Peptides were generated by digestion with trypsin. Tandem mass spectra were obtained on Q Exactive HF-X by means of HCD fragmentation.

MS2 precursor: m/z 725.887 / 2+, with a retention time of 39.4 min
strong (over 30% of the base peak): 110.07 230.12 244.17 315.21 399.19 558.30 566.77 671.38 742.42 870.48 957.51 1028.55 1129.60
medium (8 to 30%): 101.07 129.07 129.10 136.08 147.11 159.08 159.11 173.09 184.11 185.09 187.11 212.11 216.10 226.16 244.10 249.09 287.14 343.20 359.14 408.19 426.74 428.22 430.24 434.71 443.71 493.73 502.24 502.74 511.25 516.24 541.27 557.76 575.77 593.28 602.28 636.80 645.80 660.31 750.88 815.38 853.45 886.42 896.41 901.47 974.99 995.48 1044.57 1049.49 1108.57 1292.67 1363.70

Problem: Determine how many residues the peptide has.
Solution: It has 14 residues.

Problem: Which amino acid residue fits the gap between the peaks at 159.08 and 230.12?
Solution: The match is alanine (A): gap 71.04, residue mass 71.04.

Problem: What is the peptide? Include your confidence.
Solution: TGAILVDM(+15.99)TTSTPK - confident, 99%

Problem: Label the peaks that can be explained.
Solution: 129.10 -> y1-H2O; 147.11 -> y1; 159.08 -> b2; 212.11 -> b3-H2O; 226.16 -> y2-H2O; 230.12 -> b3; 244.17 -> y2; 343.20 -> b4; 896.41 -> y8; 995.48 -> y9; 1044.57 -> y10-CH4SO; 1108.57 -> y10
Likely co-fragmented peptide: AGTM(+15.99)TTVHAYTASQALQDAPK (3+, m/z 726.70): 129.07 -> b2; 315.21 -> y3; 430.24 -> y4; 558.30 -> y5; 671.38 -> y6; 742.42 -> y7; 815.38 -> b8; 870.48 -> y8; 886.42 -> b9; 957.51 -> y9; 1028.55 -> y10; 1049.49 -> b10; 1129.60 -> y11; 1292.67 -> y12; 1363.70 -> y13